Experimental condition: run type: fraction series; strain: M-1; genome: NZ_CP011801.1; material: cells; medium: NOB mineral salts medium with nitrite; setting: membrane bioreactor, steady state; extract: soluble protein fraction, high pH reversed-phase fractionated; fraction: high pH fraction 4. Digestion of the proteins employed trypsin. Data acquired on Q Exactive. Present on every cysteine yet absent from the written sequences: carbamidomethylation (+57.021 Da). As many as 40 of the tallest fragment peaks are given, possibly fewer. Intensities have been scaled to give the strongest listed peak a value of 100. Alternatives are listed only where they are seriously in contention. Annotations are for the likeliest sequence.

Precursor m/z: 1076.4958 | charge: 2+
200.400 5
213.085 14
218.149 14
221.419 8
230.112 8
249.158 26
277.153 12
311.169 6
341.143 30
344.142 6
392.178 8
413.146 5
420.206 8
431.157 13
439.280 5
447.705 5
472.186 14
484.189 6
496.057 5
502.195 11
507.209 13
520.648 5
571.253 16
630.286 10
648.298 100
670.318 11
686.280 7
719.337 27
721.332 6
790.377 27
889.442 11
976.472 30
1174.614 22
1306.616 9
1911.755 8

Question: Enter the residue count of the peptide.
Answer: Number of residues: 20.

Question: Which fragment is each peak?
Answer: 218.149 y2 +AK, 420.206 y4 +SD, 648.298 y6 +PM, 719.337 y7 +A, 790.377 y8 +A, 889.442 y9 +V, 976.472 y10 +S, 1174.614 y12 +VV, 277.153 b2 +YL, 392.178 b3 +D, 507.209 b4 +D, 630.286 y6-H2O, 249.158 a2, 213.085 internal DP, 341.143 internal PDQ, 344.142 internal LDD, 431.157 internal PMSD, 472.186 internal PDQM, 502.195 internal PMSDA, 571.253 internal PDQMV, 670.318 internal PDQMVV

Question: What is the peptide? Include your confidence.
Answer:
1) YLDDPDQMVVSVAAPMSDAK, 0.99

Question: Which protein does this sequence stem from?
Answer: Large ribosomal subunit protein bL25 (rplY, A0A0K2G7Z5), residues 172 to 191.

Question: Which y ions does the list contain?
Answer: y2, y4, y6, y7, y8, y9, y10 and y12.